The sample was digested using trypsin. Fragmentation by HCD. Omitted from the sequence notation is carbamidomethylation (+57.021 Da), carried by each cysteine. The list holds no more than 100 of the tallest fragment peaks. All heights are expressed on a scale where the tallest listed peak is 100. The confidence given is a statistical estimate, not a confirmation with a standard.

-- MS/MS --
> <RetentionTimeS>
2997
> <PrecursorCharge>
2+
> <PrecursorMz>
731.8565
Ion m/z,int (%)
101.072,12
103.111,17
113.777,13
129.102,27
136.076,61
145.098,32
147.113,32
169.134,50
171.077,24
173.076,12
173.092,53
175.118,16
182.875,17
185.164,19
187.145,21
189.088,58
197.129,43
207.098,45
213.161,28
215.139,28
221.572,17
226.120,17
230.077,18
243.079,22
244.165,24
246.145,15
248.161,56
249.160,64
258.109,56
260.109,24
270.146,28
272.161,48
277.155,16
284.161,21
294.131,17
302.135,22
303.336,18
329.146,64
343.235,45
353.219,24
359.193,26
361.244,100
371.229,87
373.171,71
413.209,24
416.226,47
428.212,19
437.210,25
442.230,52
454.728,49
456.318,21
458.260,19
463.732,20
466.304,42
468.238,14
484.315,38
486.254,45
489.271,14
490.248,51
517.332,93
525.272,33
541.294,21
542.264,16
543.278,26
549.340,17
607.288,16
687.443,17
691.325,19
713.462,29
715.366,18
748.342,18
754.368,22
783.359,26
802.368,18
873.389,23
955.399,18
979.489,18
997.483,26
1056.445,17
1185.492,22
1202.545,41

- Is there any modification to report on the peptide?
  No reportable modification.

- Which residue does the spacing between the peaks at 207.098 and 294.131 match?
  The peaks are 87.033 apart, matching serine (S) with residue mass 87.032.

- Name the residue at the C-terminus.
  Serine, S.

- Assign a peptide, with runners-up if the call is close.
  TAPVSSTAGPQTASTS (high)

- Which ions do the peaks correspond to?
  207.098 is y2; 294.131 is y3; 691.325 is y7; 748.342 is y8; 173.092 is b2; 270.146 is b3; 543.278 is b6; 715.366 is b8; 997.483 is b11; 189.088 is y2-H2O; 802.368 is y9-NH3; 525.272 is b6-H2O; 754.368 is b9-H2O; 979.489 is b11-H2O; 145.098 is a2; 101.072 is imm(Q)

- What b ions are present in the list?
  b2, b3, b6, b8 and b11.

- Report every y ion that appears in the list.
  y2, y3, y7 and y8.